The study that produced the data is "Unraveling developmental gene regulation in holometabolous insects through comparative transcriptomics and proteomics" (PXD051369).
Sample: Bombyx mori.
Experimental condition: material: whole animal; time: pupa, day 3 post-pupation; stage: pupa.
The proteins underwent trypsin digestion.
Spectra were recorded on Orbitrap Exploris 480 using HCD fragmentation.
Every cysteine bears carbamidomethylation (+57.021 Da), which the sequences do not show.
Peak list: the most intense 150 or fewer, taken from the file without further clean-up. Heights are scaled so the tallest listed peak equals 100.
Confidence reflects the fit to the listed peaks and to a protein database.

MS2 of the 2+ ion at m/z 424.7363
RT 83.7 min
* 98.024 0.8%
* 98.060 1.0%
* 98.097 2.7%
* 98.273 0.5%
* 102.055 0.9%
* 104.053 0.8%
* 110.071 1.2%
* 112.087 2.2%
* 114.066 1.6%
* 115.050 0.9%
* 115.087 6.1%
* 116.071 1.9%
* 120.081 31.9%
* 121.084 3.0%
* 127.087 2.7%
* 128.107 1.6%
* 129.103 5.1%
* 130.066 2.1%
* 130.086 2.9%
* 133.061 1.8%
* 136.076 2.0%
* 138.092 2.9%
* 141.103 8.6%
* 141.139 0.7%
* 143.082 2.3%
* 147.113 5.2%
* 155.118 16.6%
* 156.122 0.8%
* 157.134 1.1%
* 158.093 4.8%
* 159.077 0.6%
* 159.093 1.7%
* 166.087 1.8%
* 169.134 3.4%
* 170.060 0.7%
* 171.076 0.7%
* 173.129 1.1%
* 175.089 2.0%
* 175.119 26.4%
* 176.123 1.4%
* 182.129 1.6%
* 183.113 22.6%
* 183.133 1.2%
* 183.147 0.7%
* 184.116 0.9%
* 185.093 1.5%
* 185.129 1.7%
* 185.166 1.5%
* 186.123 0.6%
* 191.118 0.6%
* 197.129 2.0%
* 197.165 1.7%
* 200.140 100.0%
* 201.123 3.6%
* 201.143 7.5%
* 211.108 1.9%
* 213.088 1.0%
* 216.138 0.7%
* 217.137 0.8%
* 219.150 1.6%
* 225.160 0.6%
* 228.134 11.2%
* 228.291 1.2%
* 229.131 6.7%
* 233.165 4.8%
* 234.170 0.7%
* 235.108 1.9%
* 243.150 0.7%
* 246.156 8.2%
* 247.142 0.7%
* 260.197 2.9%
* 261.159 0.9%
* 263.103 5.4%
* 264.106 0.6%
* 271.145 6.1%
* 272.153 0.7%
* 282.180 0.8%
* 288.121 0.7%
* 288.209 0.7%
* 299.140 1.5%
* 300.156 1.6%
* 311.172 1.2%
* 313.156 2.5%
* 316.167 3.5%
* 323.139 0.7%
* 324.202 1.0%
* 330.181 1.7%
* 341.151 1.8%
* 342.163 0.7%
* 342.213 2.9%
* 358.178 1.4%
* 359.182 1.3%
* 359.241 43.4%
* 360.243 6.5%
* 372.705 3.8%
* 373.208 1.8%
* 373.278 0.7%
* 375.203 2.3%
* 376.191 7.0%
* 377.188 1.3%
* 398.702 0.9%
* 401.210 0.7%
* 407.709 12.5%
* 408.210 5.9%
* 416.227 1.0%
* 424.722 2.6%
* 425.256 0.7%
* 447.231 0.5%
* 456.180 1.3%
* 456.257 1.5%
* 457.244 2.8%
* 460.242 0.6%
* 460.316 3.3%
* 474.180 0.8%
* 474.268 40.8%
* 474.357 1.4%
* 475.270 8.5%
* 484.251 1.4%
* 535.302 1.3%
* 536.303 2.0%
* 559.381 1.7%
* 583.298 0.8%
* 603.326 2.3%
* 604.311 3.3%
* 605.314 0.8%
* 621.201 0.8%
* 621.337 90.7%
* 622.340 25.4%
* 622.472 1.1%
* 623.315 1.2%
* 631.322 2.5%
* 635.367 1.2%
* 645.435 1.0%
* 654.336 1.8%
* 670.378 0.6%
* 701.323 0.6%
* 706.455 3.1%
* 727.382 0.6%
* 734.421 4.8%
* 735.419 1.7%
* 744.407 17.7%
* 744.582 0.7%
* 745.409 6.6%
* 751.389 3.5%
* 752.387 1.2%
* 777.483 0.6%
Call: NLFDLAR (0.99)
Modified residues: none
Chemical formula: C38H61N11O11
Calculated mass: 847.4552 Da
Bond coverage: 6 of 6
Protein: Vacuolar protein sorting-associated protein 4 (VPS4, D0FH76)
Peak assignments: immonium R-NH3 112.087, immonium F 120.081, immonium F iso1 121.084, LA-CO internal 157.134, y1-NH3+ 158.093, y1+ 175.119, y1+ iso1 176.123, LA internal 185.129, a2+ 200.140, a2+ iso1 201.143, b2-NH3+ 211.108, b2+ 228.134, y2-NH3+ 229.131, LF-CO internal 233.165, LF-CO internal iso1 234.170, FD-CO internal 235.108, y2+ 246.156, LF internal 261.159, FD internal 263.103, FD internal iso1 264.106, DLA internal 300.156, y5++ 311.172, y3-NH3+ 342.213, b3-NH3+ 358.178, y3+ 359.241, y3+ iso1 360.243, b3+ 375.203, p-NH3++ 416.227, y4-H2O+ 456.257, y4-NH3+ 457.244, y4+ 474.268, y4+ iso1 475.270, y5-H2O+ 603.326, y5-NH3+ 604.311, y5-NH3+ iso1 605.314, y5+ 621.337, y5+ iso1 622.340, y6+ 734.421, y6+ iso1 735.419